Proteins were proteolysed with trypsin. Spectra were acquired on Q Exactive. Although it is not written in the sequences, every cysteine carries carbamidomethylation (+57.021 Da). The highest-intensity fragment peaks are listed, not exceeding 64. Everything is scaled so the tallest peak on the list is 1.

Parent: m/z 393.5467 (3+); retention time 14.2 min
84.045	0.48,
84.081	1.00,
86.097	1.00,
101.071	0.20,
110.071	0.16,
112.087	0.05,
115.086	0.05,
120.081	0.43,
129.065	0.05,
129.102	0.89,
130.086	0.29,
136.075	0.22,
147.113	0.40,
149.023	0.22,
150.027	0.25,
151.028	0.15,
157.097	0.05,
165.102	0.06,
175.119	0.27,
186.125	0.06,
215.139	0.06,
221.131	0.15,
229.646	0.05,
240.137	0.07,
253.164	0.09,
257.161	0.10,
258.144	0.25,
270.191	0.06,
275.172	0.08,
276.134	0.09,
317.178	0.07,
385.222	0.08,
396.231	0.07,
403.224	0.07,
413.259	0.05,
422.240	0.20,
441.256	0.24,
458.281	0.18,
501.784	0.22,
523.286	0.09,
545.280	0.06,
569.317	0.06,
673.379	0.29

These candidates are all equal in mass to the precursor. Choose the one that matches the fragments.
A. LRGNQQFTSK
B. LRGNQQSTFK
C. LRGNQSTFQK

Option C, LRGNQSTFQK.

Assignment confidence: 99%
Marked peaks: 147.113 is y1 | 275.172 is y2 | 422.240 is y3 | 523.286 is y4 | 270.191 is b2 | 441.256 is b4 | 221.131 is b4^2+ | 569.317 is b5 | 129.102 is y1-18 | 130.086 is y1-17 | 257.161 is y2-18 | 258.144 is y2-17 | 253.164 is b2-17 | 413.259 is a4 | 84.045 is imm. Q-17 | 84.081 is imm. K-17 | 86.097 is imm. L/I | 101.071 is imm. Q | 112.087 is imm. R-17 | 120.081 is imm. F